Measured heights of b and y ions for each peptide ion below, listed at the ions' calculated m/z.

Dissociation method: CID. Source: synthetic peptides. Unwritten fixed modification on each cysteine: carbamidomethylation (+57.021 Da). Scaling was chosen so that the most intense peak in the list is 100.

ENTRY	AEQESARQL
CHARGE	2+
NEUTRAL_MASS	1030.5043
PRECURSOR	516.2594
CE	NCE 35
201.087[10] <b2+>
244.153[1] <y4++>
260.160[9] <y2+>
287.669[1] <y5++>
329.146[11] <b3+>
352.190[1] <y6++>
386.683[3] <b7++>
416.220[100] <y7++>
416.262[100] <y3+>
450.712[69] <b8++>
458.188[19] <b4+>
480.741[2] <y8++>
487.299[22] <y4+>
545.220[9] <b5+>
574.331[36] <y5+>
616.257[10] <b6+>
703.373[30] <y6+>
772.358[29] <b7+>
831.432[19] <y7+>
900.417[7] <b8+>
960.474[1] <y8+>
$$$$

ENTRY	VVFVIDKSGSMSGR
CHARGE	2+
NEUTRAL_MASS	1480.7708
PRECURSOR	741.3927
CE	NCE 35
232.140[1] <y2+>
319.172[3] <y3+>
341.153[1] <y7++>
346.213[43] <b3+>
401.247[2] <b7++>
405.200[5] <y8++>
445.281[32] <b4+>
450.213[5] <y4+>
462.714[4] <y9++>
473.274[1] <b9++>
516.790[1] <b10++>
519.256[24] <y10++>
537.245[10] <y5+>
558.365[12] <b5+>
568.790[38] <y11++>
582.310[1] <b11++>
594.266[40] <y6+>
642.324[74] <y12++>
654.337[3] <b13++>
673.392[19] <b6+>
681.298[100] <y7+>
691.858[12] <y13++>
801.487[4] <b7+>
809.393[90] <y8+>
888.519[14] <b8+>
924.420[99] <y9+>
945.540[4] <b9+>
1032.572[2] <b10+>
1037.504[85] <y10+>
1136.573[20] <y11+>
1163.613[1] <b11+>
1250.645[1] <b12+>
1283.641[16] <y12+>
1307.666[1] <b13+>
$$$$

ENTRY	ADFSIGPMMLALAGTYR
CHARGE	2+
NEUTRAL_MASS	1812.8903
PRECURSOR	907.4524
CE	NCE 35
334.140[1] <b3+>
338.182[2] <y2+>
421.172[3] <b4+>
439.230[2] <y3+>
496.251[18] <y4+>
498.271[1] <y9++>
534.256[7] <b5+>
567.289[14] <y5+>
591.277[5] <b6+>
612.317[1] <y11++>
640.828[2] <y12++>
680.373[13] <y6+>
688.330[1] <b7+>
697.370[4] <y13++>
740.886[5] <y14++>
751.410[13] <y7+>
814.420[7] <y15++>
819.371[3] <b8+>
864.494[12] <y8+>
871.934[1] <y16++>
950.411[3] <b9+>
995.534[6] <y9+>
1063.495[5] <b10+>
1126.575[1] <y10+>
1134.532[5] <b11+>
1223.628[48] <y11+>
1247.616[7] <b12+>
1280.649[100] <y12+>
1318.653[9] <b13+>
1375.675[3] <b14+>
1393.733[8] <y13+>
1476.723[2] <b15+>
1639.786[1] <b16+>
$$$$

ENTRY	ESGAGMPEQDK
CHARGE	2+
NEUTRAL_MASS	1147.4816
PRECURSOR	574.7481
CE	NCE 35
217.082[1] <b2+>
262.140[1] <y2+>
274.103[1] <b3+>
345.140[1] <b4+>
374.171[1] <y6++>
390.198[1] <y3+>
402.162[1] <b5+>
402.681[1] <y7++>
438.200[1] <y8++>
466.711[3] <y9++>
510.227[1] <y10++>
519.241[1] <y4+>
533.202[10] <b6+>
616.294[100] <y5+>
630.255[1] <b7+>
747.334[7] <y6+>
759.298[1] <b8+>
804.356[21] <y7+>
875.393[1] <y8+>
887.356[1] <b9+>
932.414[4] <y9+>
1002.383[1] <b10+>
1019.446[1] <y10+>
$$$$

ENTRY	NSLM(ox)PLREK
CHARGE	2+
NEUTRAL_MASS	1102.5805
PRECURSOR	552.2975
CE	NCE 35
202.082[7] <b2+>
276.155[2] <y2+>
315.166[24] <b3+>
321.700[1] <y5++>
395.218[3] <y6++>
414.723[1] <b7++>
432.257[9] <y3+>
451.760[23] <y7++>
462.202[22] <b4+>
479.245[1] <b8++>
495.276[19] <y8++>
545.341[4] <y4+>
559.254[1] <b5+>
642.393[100] <y5+>
672.339[3] <b6+>
789.429[36] <y6+>
828.440[6] <b7+>
902.513[8] <y7+>
957.482[8] <b8+>
989.545[1] <y8+>
$$$$